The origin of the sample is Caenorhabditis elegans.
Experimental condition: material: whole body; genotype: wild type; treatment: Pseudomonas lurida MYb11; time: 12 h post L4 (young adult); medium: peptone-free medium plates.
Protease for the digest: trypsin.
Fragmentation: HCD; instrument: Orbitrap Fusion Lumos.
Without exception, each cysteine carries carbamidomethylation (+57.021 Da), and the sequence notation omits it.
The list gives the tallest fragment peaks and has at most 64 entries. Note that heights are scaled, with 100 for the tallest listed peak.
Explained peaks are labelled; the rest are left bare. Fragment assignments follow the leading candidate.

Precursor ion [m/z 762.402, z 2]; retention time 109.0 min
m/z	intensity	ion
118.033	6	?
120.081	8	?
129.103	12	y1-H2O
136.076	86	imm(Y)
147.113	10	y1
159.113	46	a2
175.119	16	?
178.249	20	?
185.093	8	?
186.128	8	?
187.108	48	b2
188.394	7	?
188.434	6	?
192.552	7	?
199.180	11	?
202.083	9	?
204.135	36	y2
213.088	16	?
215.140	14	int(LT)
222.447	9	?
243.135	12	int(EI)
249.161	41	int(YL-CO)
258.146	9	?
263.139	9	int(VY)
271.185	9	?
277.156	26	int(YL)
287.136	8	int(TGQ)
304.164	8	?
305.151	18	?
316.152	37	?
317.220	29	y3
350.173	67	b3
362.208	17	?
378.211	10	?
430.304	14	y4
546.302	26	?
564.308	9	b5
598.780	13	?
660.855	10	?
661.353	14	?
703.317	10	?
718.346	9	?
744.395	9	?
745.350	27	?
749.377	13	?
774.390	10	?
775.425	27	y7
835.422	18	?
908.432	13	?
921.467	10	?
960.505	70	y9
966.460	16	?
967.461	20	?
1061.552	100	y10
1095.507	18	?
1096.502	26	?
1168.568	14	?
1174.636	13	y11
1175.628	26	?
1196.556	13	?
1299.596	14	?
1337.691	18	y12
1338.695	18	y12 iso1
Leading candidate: SVYLTGQTDEILGK
Estimated probability: 0.99
Molecular formula: C67H110N16O24; Monoisotopic mass: 1522.7879 Da; Backbone bonds with an ion: 9 of 13; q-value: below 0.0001; Species: Caenorhabditis elegans; Precursor neutral mass: 1522.789 Da